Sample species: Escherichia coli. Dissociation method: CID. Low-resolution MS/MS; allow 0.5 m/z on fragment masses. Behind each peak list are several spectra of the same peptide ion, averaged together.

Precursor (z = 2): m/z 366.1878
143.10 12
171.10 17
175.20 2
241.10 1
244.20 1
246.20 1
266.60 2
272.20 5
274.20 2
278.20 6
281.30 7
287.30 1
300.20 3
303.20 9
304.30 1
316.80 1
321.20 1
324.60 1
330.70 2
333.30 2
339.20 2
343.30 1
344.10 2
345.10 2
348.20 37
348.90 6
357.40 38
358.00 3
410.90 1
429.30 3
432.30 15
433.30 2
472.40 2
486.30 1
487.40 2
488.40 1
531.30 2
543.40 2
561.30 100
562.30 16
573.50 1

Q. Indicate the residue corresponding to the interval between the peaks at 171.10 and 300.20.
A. The gap is 129.10, which matches glutamate (E), residue mass 129.04.

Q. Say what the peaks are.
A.
  175.20 y(1) +R
  303.20 y(3) +GA
  432.30 y(4) +E
  561.30 y(5) +E
  281.30 y(5)²⁺
  330.70 y(6)²⁺ +V
  171.10 b(2) +AV
  300.20 b(3) +E
  429.30 b(4) +E
  143.10 a(2)
  272.20 a(3)
  357.40 precursor-H2O²⁺
  433.30 y(4) iso1
  562.30 y(5) iso1

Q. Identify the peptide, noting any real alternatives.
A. AVEEGAR
Posterior probability: 99%